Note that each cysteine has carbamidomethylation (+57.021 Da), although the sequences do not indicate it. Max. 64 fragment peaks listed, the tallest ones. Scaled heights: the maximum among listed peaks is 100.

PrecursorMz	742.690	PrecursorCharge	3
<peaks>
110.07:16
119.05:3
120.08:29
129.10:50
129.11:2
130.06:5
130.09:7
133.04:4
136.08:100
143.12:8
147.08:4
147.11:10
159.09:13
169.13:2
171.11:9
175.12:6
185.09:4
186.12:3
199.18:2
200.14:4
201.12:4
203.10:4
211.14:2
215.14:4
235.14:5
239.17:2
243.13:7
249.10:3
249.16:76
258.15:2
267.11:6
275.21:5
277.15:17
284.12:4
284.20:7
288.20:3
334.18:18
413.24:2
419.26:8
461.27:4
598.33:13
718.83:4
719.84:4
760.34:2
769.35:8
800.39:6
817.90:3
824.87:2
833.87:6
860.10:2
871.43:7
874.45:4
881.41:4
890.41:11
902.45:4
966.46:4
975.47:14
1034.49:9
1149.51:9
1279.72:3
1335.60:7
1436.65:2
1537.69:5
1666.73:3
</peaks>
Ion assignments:
- y1, 147.11
- y2, 275.21
- y4, 461.27
- y5, 598.33
- y7, 800.39
- y8, 871.43
- y9, 1034.49
- y10, 1149.51
- y11, 1335.60
- y12, 1436.65
- y12^2, 718.83
- y13, 1537.69
- y13^2, 769.35
- y14, 1666.73
- y14^2, 833.87
- y15^2, 890.41
- y17^2, 975.47
- b2, 277.15
- b3, 334.18
- y1-H2O, 129.10
- y1-NH3, 130.09
- y13-H2O^2, 760.34
- y14-H2O^2, 824.87
- y15-H2O^2, 881.41
- y17-H2O^2, 966.46
- a2, 249.16
- internal-IG-CO, 143.12
- internal-IG, 171.11
- internal-TT-H2O, 185.09
- internal-TT, 203.10
- internal-IE-CO, 215.14
- internal-IE, 243.13
- internal-IGI, 284.20
- internal-GIIE, 413.24
- immonium H, 110.07
- immonium Y, 136.08
- immonium W, 159.09
Putative IDs:
  YIGIIETTWDYASDHGEKK	probable, 90%
Chemical formula: C101H148N24O33
Monoisotopic mass: 2225.0641 Da
Share of listed intensity explained: 80%
Cleavages seen: 15 of 18
Precursor neutral mass: 2225.048 Da
Order not shown by the fragments: Y1-I2, S13-D14, G16-E17

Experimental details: Sample: Homo sapiens. The study characterises the normal human urinary proteome and endogenous peptidome as a reference for biomarker discovery. Urine from six healthy individuals was separated by ultrafiltration into a protein fraction and an endogenous peptide fraction, which were each fractionated and analysed by LC-MS/MS in duplicate injections. The sample: material: urine; clinical group: healthy; extract: protein fraction (ultrafiltration retentate, digested); fraction: fraction 7-9; method: LC-MS/MS, Q Exactive. The peptide ions were fragmented by HCD.